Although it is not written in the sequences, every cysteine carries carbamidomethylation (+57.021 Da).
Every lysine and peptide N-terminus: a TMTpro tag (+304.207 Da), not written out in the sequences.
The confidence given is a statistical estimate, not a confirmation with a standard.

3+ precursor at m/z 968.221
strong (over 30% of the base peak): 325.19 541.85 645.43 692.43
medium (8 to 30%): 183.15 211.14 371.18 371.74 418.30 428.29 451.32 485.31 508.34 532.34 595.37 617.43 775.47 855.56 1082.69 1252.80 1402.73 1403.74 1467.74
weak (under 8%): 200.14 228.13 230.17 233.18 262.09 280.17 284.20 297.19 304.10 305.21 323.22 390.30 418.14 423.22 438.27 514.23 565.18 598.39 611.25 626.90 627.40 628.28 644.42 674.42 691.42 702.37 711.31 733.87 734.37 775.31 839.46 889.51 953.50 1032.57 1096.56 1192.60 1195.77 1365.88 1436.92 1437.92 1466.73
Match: LNLPINIIGLAPLCE[Methyl]NM[Oxidation]PSGK [0.90]
Mods: methylation on E15 and oxidation on M17 | Species: Homo sapiens | Residues the ladder does not order: P4-I5, N6-I7, P12-C14
Fragment matches: int(LP-CO) (183.15), int(NL-CO) (200.14), int(LP) (211.14), int(NL) (228.13), int(NM[Oxidation]) (262.09), int(IIG) (284.20), int(CE[Methyl]) (304.10), tag ion (305.21), int(NLP) (325.19), int(PLC) (371.18), a1 (390.30), int(CE[Methyl]N) (418.14), b1 (418.30), int(NLPI) (438.27), y1 (451.32), y2 (508.34), int(PLCE[Methyl]) (514.23), b2 (532.34), int(CE[Methyl]NM[Oxidation]) (565.18), y3 (595.37), a3 (617.43), int(PLCE[Methyl]N) (628.28), b3 (645.43), y4-H2O (674.42), y4 (692.43), y10++ (733.87), y10++ iso1 (734.37), int(PLCE[Methyl]NM[Oxidation]) (775.31), y5-CH4SO (775.47), y5 (839.46), b5 (855.56), y6-CH4SO (889.51), y6 (953.50), y7-CH4SO (1032.57), b7 (1082.69), y7 (1096.56), y8-CH4SO (1192.60), b8 (1195.77), b9 (1252.80), b10 (1365.88), y10-CH4SO (1402.73), y10-CH4SO iso1 (1403.74), b11 (1436.92), b11 iso1 (1437.92), y10 (1466.73), y10 iso1 (1467.74)

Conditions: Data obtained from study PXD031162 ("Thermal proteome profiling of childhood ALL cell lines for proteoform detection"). Taxonomy: Homo sapiens. Conditions of this sample: material: cells; health: childhood B cell precursor acute lymphoblastic leukemia; extract: soluble protein after heat treatment; fraction: 56. Digestion enzyme: trypsin. Spectra were recorded on Q Exactive HF using HCD fragmentation.